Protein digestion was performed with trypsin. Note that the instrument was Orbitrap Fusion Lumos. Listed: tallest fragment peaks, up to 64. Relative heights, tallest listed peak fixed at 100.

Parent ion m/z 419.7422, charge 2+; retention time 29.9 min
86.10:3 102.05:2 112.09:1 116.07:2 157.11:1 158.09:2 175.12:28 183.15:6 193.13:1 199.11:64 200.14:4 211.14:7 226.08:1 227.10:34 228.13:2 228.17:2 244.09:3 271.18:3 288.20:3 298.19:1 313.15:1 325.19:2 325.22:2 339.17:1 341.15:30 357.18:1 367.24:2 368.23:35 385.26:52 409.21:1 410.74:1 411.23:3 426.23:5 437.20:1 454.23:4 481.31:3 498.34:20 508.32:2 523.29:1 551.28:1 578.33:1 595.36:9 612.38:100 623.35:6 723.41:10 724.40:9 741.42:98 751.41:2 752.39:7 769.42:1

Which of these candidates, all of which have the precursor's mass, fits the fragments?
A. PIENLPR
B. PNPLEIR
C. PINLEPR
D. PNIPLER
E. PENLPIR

PENLPIR, candidate E.

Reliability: 0.99
Fragment matches: {"86.10": "immonium L/I", "102.05": "immonium E", "112.09": "immonium R-NH3", "157.11": "y1-H2O", "158.09": "y1-NH3", "175.12": "y1", "183.15": "internal LP-CO", "199.11": "a2", "200.14": "internal NL-CO", "211.14": "internal LP", "226.08": "internal EN-H2O", "227.10": "b2", "228.13": "internal NL", "244.09": "internal EN", "271.18": "y2-NH3", "288.20": "y2", "313.15": "a3", "325.19": "internal NLP", "339.17": "internal ENL-H2O", "341.15": "b3", "357.18": "internal ENL", "367.24": "y3-H2O", "368.23": "y3-NH3", "385.26": "y3", "410.74": "precursor-H2O++", "411.23": "precursor-NH3++", "426.23": "a4", "437.20": "b4-NH3", "454.23": "b4", "481.31": "y4-NH3", "498.34": "y4", "523.29": "a5", "551.28": "b5", "595.36": "y5-NH3", "612.38": "y5", "723.41": "y6-H2O", "724.40": "y6-NH3", "741.42": "y6"}